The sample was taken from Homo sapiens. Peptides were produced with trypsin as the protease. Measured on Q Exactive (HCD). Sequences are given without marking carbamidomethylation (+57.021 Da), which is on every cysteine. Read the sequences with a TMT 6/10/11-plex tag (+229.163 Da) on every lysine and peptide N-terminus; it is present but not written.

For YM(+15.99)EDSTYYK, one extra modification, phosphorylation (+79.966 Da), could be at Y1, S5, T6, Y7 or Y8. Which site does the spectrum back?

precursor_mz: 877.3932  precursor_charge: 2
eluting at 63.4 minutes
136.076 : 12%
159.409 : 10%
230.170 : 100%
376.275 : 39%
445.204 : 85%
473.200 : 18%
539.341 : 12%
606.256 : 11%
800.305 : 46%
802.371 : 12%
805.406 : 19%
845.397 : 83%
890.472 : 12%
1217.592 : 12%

Y(+79.97)M(+15.99)EDSTYYK, modified at Y1. Y1 accounts for b1 at 473.200 and y5 at 890.472, which S5 cannot do. Localization to Y1 is in line with b1 at 473.200 and y5 at 890.472; localization to T6 is not. b1 at 473.200 and y5 at 890.472 can be matched with the modification on Y1, but not with it on Y7.

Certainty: high, 95%
What each peak is:
136.076 → imm(Y)
230.170 → tag ion
376.275 → y1
445.204 → a1
473.200 → b1
539.341 → y2
800.305 → b4-CH4SO
845.397 → precursor-CH4SO++
890.472 → y5
1217.592 → y8-CH4SO